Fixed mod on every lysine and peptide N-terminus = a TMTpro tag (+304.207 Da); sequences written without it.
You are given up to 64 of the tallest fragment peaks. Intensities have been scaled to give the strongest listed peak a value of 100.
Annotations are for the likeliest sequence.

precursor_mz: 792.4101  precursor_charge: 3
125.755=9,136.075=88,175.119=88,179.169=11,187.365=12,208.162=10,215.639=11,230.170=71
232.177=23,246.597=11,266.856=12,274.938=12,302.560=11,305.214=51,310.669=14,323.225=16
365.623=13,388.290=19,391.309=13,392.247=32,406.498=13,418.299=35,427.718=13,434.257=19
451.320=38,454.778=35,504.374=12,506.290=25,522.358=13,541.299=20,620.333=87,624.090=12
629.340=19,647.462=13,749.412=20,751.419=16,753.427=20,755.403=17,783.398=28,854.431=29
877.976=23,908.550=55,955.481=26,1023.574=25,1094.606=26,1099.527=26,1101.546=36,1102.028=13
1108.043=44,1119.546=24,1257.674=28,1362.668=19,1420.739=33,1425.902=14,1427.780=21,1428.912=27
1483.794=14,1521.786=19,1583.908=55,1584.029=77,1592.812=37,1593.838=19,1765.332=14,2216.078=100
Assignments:
175.119 y1 +R
908.550 y5
454.778 y5^2+
1023.574 y6 +D
1094.606 y7 +A
1257.674 y8 +Y
629.340 y8^2+
1420.739 y9 +Y
1521.786 y10 +T
1592.812 y11 +A
392.247 b1 +S
506.290 b2 +N
620.333 b3 +N
783.398 b4 +Y
854.431 b5 +A
955.481 b6 +T
755.403 a4
136.075 imm(Y)
305.214 whole tag
Best candidate: SNNYATYYADSVKDR
Est. probability: 0.99
PTMs: only the fixed ones | Precursor mass error: +1.4 ppm | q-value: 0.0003 | Neutral mass: 2374.208 Da | Stretches of unproven order: S11-D14

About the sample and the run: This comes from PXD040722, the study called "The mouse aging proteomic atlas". This one is from Mus musculus. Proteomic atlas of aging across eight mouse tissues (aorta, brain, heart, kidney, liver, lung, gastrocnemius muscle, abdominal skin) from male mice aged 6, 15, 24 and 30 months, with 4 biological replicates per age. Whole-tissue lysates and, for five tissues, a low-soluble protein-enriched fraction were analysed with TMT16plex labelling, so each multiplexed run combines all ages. Conditions of this sample: strain: C57BL/6J; genotype: wild type; mixed in run: ages 6, 15, 24 and 30 months. The protease here was trypsin. Analysis was carried out on Orbitrap Fusion Lumos.